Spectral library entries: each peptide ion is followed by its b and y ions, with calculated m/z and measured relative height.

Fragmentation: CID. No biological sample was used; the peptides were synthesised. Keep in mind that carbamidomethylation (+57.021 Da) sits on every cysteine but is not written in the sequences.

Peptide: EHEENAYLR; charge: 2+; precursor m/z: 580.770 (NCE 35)
175.119 = 40 y1 | 267.109 = 150 b2 |
288.203 = 120 y2 | 320.122 = 10 b5^2+ |
396.151 = 100 b3 | 451.266 = 170 y3 |
516.249 = 999 y8^2+ | 522.303 = 150 y4 |
525.194 = 40 b4 | 636.346 = 190 y5 |
639.237 = 20 b5 | 710.274 = 20 b6 |
765.389 = 290 y6 | 873.337 = 30 b7 |
894.432 = 589 y7 | 986.421 = 30 b8

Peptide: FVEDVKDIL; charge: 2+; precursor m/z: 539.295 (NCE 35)
247.144 = 280 b2 | 376.187 = 50 b3 |
416.227 = 20 y7^2+ | 465.761 = 20 y8^2+ |
488.308 = 40 y4 | 491.214 = 30 b4 |
587.376 = 40 y5 | 590.282 = 20 b5 |
702.403 = 150 y6 | 831.446 = 999 y7 |
930.514 = 40 y8

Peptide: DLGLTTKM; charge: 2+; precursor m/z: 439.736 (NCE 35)
150.058 = 291 y1 | 229.118 = 354 b2 |
278.153 = 42 y2 | 286.140 = 166 b3 |
365.211 = 229 b7^2+ | 379.201 = 104 y3 |
382.223 = 42 y7^2+ | 399.224 = 354 b4 |
480.249 = 583 y4 | 500.271 = 104 b5 |
593.333 = 83 y5 | 601.319 = 104 b6 |
650.354 = 999 y6 | 729.414 = 687 b7

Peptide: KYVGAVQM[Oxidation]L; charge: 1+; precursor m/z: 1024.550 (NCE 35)
391.234 = 100 b3 | 407.196 = 90 y3 |
448.255 = 10 b4 | 506.264 = 50 y4 |
519.293 = 230 b5 | 577.301 = 30 y5 |
618.361 = 999 b6 | 634.323 = 160 y6 |
733.391 = 260 y7 | 746.420 = 569 b7 |
893.455 = 340 b8 | 896.455 = 320 y8

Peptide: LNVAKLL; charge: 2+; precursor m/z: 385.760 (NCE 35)
132.102 = 70 y1 | 228.134 = 689 b2 |
245.186 = 50 y2 | 272.197 = 40 y5^2+ |
320.213 = 30 b6^2+ | 327.203 = 300 b3 |
329.218 = 40 y6^2+ | 373.281 = 110 y3 |
398.240 = 30 b4 | 444.318 = 599 y4 |
526.335 = 30 b5 | 543.386 = 999 y5 |
639.419 = 120 b6 | 657.429 = 130 y6

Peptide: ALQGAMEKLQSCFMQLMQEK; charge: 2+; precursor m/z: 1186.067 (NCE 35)
535.254 = 200 y4 | 572.286 = 133 b6 |
648.339 = 133 y5 | 701.329 = 200 b7 |
715.317 = 67 y11^2+ | 776.397 = 133 y6 |
798.373 = 200 b14^2+ | 829.424 = 333 b8 |
835.907 = 200 y13^2+ | 900.428 = 133 y14^2+ |
907.438 = 333 y7 | 918.944 = 266 b16^2+ |
942.508 = 733 b9 | 965.948 = 266 y15^2+ |
984.464 = 133 b17^2+ | 1001.467 = 266 y16^2+ |
1029.978 = 666 y17^2+ | 1048.493 = 133 b18^2+ |
1054.506 = 466 y8 | 1070.566 = 666 b10 |
1094.007 = 333 y18^2+ | 1113.015 = 400 b19^2+ |
1150.549 = 999 y19^2+ | 1157.598 = 533 b11 |
1214.537 = 466 y9 | 1301.569 = 932 y10 |
1429.627 = 466 y11 | 1464.697 = 200 b13 |
1542.711 = 866 y12 | 1595.738 = 200 b14 |
1670.806 = 466 y13 | 1723.796 = 266 b15 |
1799.849 = 200 y14 | 1836.880 = 133 b16 |
1930.889 = 67 y15

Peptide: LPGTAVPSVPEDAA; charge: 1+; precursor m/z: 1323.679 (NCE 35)
502.214 = 290 y5 | 539.319 = 90 b6 |
601.283 = 30 y6 | 723.404 = 70 b8 |
785.368 = 999 y8 | 822.472 = 859 b9 |
884.436 = 140 y9 | 955.473 = 10 y10 |
1048.567 = 30 b11 | 1113.542 = 90 y12 |
1163.594 = 270 b12 | 1210.595 = 60 y13 |
1234.631 = 120 b13

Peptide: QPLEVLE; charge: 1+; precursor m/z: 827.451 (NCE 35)
339.203 = 87 b3 | 360.213 = 130 y3 |
468.245 = 174 b4 | 489.255 = 174 y4 |
567.314 = 739 b5 | 602.340 = 87 y5 |
680.398 = 999 b6 | 699.392 = 87 y6

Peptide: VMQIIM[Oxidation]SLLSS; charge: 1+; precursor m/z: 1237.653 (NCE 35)
585.343 = 30 b5 | 653.317 = 30 y6 |
732.378 = 50 b6 | 766.401 = 30 y7 |
819.410 = 80 b7 | 932.494 = 480 b8 |
1007.544 = 10 y9 | 1045.578 = 999 b9 |
1132.610 = 559 b10

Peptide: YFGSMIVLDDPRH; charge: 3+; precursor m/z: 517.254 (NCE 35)
156.077 = 11 y1 | 205.119 = 32 y3^2+ |
311.139 = 158 b2 | 312.178 = 42 y2 |
320.146 = 11 y5^2+ | 368.160 = 21 b3 |
376.688 = 42 y6^2+ | 409.231 = 126 y3 |
426.222 = 32 y7^2+ | 455.193 = 21 b4 |
482.764 = 32 y8^2+ | 524.258 = 32 y4 |
548.284 = 42 y9^2+ | 586.233 = 11 b5 |
591.800 = 53 y10^2+ | 620.311 = 999 y11^2+ |
639.284 = 84 y5 | 693.845 = 252 y12^2+ |
697.842 = 42 b12^2+ | 699.317 = 53 b6 |
752.369 = 74 y6 | 798.385 = 32 b7 |
851.437 = 32 y7

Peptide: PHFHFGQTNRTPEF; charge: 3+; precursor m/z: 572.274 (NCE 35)
166.086 = 50 y1 | 235.119 = 90 b2 |
295.129 = 10 y2 | 333.661 = 20 b5^2+ |
362.172 = 30 b6^2+ | 382.187 = 20 b3 |
392.182 = 90 y3 | 426.201 = 100 b7^2+ |
432.714 = 30 y7^2+ | 476.725 = 60 b8^2+ |
493.229 = 30 y4 | 496.743 = 30 y8^2+ |
519.246 = 90 b4 | 525.254 = 40 y9^2+ |
533.746 = 70 b9^2+ | 598.788 = 50 y10^2+ |
611.797 = 40 b10^2+ | 649.330 = 40 y5 |
662.321 = 160 b11^2+ | 666.315 = 20 b5 |
667.318 = 40 y11^2+ | 710.847 = 30 b12^2+ |
723.336 = 50 b6 | 740.852 = 210 y12^2+ |
763.373 = 70 y6 | 775.368 = 999 b13^2+ |
809.381 = 100 y13^2+ | 851.395 = 20 b7 |
864.421 = 80 y7 | 992.480 = 10 y8 |
1049.501 = 20 y9

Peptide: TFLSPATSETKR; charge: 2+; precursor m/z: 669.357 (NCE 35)
249.123 = 170 b2 | 362.207 = 80 b3 |
404.262 = 40 y3 | 445.241 = 280 y8^2+ |
449.239 = 100 b4 | 488.757 = 320 y9^2+ |
533.304 = 20 y4 | 545.299 = 400 y10^2+ |
546.292 = 30 b5 | 617.329 = 10 b6 |
618.833 = 40 y11^2+ | 620.336 = 70 y5 |
718.377 = 10 b7 | 721.384 = 80 y6 |
792.421 = 50 y7 | 889.474 = 999 y8 |
934.452 = 10 b9 | 976.506 = 370 y9 |
1089.590 = 170 y10 | 1163.594 = 20 b11

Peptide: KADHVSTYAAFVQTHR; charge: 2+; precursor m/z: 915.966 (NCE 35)
312.178 = 30 y2 | 315.166 = 60 b3 |
413.226 = 60 y3 | 452.225 = 100 b4 |
541.284 = 150 y4 | 551.294 = 310 b5 |
638.326 = 70 b6 | 640.353 = 180 y5 |
690.357 = 20 y12^2+ | 739.373 = 100 b7 |
758.886 = 310 y13^2+ | 760.381 = 20 b14^2+ |
787.421 = 270 y6 | 816.400 = 200 y14^2+ |
828.910 = 20 b15^2+ | 851.918 = 250 y15^2+ |
858.458 = 370 y7 | 902.437 = 110 b8 |
929.495 = 380 y8 | 973.474 = 140 b9 |
1044.511 = 150 b10 | 1092.558 = 290 y9 |
1191.579 = 100 b11 | 1193.606 = 300 y10 |
1280.638 = 999 y11 | 1290.648 = 140 b12 |
1379.707 = 200 y12 | 1418.706 = 60 b13 |
1516.766 = 160 y13 | 1519.754 = 30 b14 |
1656.813 = 80 b15